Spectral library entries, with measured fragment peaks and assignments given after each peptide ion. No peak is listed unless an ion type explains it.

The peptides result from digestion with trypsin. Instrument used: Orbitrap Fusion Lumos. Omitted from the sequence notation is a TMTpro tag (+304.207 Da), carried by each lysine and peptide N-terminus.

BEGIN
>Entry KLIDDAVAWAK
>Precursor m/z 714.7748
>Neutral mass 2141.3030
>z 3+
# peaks
305.214:9% = tag ion
346.207:4% = y3-NH3++
369.261:12% = b1++
425.803:14% = b2++
451.319:50% = y1
482.345:15% = b3++
522.356:70% = y2
539.858:30% = b4++
597.372:100% = b5++
632.890:93% = b6++
682.424:66% = b7++
708.435:51% = y3
717.943:64% = b8++
737.514:7% = b1
779.472:54% = y4
810.982:5% = b9++
846.500:6% = b10++
850.599:4% = b2
878.539:11% = y5
949.576:17% = y6
1064.603:10% = y7
1078.710:5% = b4
1179.623:7% = y8
1193.736:11% = b5
1264.773:8% = b6
1363.842:9% = b7
1405.797:5% = y10
1434.876:10% = b8
END
Posterior probability: 99%

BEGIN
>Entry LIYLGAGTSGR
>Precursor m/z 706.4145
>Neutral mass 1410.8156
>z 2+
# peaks
232.139:12% = y2
302.145:14% = y3-NH3
305.213:72% = tag ion
390.301:38% = a1
418.296:100% = b1
460.212:19% = y5-NH3
477.241:17% = y5
531.378:56% = b2
588.267:14% = y7-NH3
605.298:34% = y7
694.442:52% = b3
697.407:24% = precursor-H2O++
718.381:35% = y8
807.524:38% = b4
864.553:13% = b5
881.441:67% = y9
935.579:26% = b6
994.531:97% = y10
END
Posterior probability: 99%

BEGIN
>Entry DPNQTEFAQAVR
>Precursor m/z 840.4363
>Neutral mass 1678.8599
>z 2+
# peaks
175.119:4% = y1
305.214:2% = tag ion
340.161:2% = internal-PNQ
345.224:2% = y3
420.241:44% = b1
473.281:1% = y4
544.319:2% = y5
630.817:1% = y11++
631.335:2% = b3
691.388:7% = y6
759.393:2% = b4
820.431:3% = y7
831.429:3% = precursor-H2O++
831.925:5% = precursor-NH3++
860.444:1% = b5
921.478:4% = y8
989.485:5% = b6
1049.534:4% = y9
1136.547:3% = b7
1146.550:2% = y10-NH3
1163.576:2% = y10
1207.588:2% = b8
1242.631:2% = y11-H2O
1243.606:5% = y11-NH3
1260.632:100% = y11
1335.649:1% = b9
1406.687:2% = b10
END
Posterior probability: 99%

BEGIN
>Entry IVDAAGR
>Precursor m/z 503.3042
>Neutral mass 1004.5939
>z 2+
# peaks
175.119:17% = y1
215.114:3% = y2-NH3
232.140:3% = y2
303.178:5% = y3
305.213:5% = tag ion
374.214:100% = y4
390.304:7% = a1
418.298:16% = b1
489.240:4% = y5
517.367:9% = b2
571.279:3% = y6-NH3
588.310:10% = y6
632.393:40% = b3
703.429:15% = b4
774.467:6% = b5
END
Posterior probability: 99%